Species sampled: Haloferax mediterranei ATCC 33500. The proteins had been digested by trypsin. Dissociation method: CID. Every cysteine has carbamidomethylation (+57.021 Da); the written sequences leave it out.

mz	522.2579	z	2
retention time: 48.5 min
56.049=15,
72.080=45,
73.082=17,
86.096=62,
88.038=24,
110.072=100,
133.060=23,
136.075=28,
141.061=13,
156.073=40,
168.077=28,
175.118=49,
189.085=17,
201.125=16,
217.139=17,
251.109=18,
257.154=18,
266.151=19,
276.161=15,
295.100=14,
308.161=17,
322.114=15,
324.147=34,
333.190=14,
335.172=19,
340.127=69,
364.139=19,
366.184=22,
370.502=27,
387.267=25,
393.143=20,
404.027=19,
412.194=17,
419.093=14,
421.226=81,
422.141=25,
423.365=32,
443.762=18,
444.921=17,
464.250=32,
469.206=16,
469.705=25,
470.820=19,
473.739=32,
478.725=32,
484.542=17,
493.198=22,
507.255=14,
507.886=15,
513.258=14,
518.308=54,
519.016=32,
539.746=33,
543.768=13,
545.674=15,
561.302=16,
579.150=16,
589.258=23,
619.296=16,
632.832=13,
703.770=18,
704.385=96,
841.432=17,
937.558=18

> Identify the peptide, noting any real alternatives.
SDHWMLVR (confidence 99%)

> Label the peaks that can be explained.
72.080 (immonium V) | 86.096 (immonium L/I) | 88.038 (immonium D) | 110.072 (immonium H) | 175.118 (y1) | 322.114 (b3-H2O) | 340.127 (b3) | 387.267 (y3) | 421.226 (y6++) | 518.308 (y4) | 704.385 (y5)

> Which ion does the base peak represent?
The peak at m/z 110.072 is assigned to immonium H, which represents the immonium ion of histidine.

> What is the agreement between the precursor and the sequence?
A theoretical m/z of 522.2582 puts the error at -0.6 ppm.

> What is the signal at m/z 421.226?
At m/z 421.226: y6++, corresponding to the last 6 residues (HWMLVR), charge 2+.

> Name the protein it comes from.
Dimethylsulfoxide reductase (dmsA, I3R6N8), residues 585 to 592; the same sequence is also encoded elsewhere (other genes: 1).